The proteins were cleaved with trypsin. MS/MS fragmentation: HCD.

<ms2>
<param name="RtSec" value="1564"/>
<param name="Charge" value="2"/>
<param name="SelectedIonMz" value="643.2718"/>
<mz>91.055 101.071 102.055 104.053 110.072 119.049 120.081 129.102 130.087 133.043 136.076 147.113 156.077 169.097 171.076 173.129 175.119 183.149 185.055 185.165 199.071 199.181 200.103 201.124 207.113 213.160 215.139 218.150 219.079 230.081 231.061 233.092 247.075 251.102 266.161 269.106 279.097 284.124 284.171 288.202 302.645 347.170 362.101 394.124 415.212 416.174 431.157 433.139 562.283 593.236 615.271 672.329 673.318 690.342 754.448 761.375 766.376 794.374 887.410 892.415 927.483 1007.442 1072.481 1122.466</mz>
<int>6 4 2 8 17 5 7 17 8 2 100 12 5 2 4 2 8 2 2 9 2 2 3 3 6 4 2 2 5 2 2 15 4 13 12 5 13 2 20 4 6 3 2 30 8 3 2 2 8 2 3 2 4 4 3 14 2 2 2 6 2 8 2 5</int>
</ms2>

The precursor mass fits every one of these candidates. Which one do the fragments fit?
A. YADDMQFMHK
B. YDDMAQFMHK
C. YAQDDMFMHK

B
b and y ions that find a matching peak: 6 for A, 11 for B and 6 for C.

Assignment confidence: 0.99
Assigned peaks: {"147.113": "y(1)", "284.171": "y(2)", "415.212": "y(3)", "562.283": "y(4)", "690.342": "y(5)", "761.375": "y(6)", "892.415": "y(7)", "1007.442": "y(8)", "1122.466": "y(9)", "279.097": "b(2)", "394.124": "b(3)", "129.102": "y(1)-H2O", "130.087": "y(1)-NH3", "266.161": "y(2)-H2O", "673.318": "y(5)-NH3", "251.102": "a(2)", "200.103": "AQ internal", "219.079": "DM-CO internal", "231.061": "DD internal", "247.075": "DM internal", "269.106": "MH internal", "347.170": "AQF internal", "362.101": "DDM internal", "416.174": "FMH internal", "433.139": "DDMA internal", "101.071": "Q immonium", "104.053": "M immonium", "110.072": "H immonium", "120.081": "F immonium", "136.076": "Y immonium"}